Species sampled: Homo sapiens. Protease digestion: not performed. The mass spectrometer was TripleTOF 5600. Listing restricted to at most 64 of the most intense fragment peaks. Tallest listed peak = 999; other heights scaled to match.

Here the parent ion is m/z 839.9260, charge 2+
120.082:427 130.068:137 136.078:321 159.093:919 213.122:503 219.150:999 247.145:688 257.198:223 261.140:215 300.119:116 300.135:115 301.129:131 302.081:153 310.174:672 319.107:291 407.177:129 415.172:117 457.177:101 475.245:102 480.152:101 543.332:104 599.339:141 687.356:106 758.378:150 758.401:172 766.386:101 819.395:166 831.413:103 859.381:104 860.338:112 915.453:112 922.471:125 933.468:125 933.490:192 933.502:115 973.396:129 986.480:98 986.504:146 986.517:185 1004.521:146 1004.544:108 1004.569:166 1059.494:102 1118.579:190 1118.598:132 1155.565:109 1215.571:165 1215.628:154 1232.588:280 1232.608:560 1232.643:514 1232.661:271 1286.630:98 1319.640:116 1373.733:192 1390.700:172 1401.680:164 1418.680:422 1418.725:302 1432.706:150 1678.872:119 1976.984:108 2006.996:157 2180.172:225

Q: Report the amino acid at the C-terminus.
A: Glutamate, symbol E.

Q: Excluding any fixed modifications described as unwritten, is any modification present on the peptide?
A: No, there is none to report.

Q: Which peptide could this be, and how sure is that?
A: FVLDKSGSVANNWIE
Reliability: 99%

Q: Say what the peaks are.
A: 120.08 [immonium F], 159.09 [immonium W], 219.15 [a2], 247.15 [b2], 261.14 [y2], 415.17 [internal NNW], 766.39 [b14(2+)], 831.41 [p-17(2+)], 933.50 [b9], 986.52 [b10-18], 1004.54 [b10], 1059.49 [y10-17], 1118.58 [b11], 1232.64 [b12], 1319.64 [y12], 1401.68 [b13-17], 1418.73 [b13], 1432.71 [y13]

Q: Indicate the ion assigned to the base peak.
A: The m/z 219.150 peak is a2, meaning the first 2 residues (FV), charge 1+, minus CO.

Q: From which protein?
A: Anthrax toxin receptor 2 (ANTXR2, P58335), residues 47 to 61.

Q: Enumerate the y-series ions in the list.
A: y2, y12 and y13.